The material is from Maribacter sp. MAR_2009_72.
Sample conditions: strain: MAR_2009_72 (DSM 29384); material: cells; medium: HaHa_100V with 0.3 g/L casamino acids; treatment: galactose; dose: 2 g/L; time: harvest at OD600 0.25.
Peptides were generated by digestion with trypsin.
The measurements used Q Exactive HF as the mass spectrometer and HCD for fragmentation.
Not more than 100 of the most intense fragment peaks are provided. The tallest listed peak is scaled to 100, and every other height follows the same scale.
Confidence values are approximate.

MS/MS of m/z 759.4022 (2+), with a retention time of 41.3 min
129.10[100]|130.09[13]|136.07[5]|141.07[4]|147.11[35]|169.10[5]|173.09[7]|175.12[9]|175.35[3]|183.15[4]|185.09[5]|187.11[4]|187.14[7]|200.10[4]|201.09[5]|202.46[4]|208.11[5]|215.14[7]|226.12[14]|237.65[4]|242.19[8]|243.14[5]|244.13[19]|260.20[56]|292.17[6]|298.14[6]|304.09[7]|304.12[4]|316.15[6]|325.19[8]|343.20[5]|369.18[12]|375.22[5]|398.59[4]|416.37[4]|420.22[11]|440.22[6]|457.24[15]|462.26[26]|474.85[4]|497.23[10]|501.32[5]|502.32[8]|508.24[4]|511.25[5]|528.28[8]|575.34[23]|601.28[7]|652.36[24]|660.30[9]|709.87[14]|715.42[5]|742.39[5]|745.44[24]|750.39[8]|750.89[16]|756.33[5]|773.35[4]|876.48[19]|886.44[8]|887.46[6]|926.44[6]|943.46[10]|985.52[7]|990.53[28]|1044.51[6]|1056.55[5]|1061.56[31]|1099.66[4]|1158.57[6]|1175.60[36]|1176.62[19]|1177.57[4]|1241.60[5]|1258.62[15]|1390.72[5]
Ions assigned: 147.11 [y1 +K], 260.20 [y2 +I], 375.22 [y3 +D], 462.26 [y4 +S], 575.34 [y5 +I], 745.44 [y7 +GL], 876.48 [y8 +M], 990.53 [y9 +N], 1061.56 [y10 +A], 1175.60 [y11 +N], 652.36 [y12 2+ +K], 709.87 [y13 2+ +D], 343.20 [b3 +VDK], 457.24 [b4 +N], 528.28 [b5 +A], 773.35 [b7 +NM], 943.46 [b9 +GL], 1056.55 [b10 +I], 1258.62 [b12 +SD], 129.10 [y1-H2O], 130.09 [y1-NH3], 242.19 [y2-H2O], 1158.57 [y11-NH3], 325.19 [b3-H2O], 440.22 [b4-NH3], 511.25 [b5-NH3], 756.33 [b7-NH3], 926.44 [b9-NH3], 187.11 [a2], 750.89 [parent-NH3 2+], 243.14 [internal KN], 244.13 [internal DK], 298.14 [internal ISD-H2O], 316.15 [internal ISD]
ID: VDKNANMGLISDIK
Estimated probability: 50%
Also possible: VDKNANMGIISDIK (prob. 50%)
Observed mass: 1516.790 Da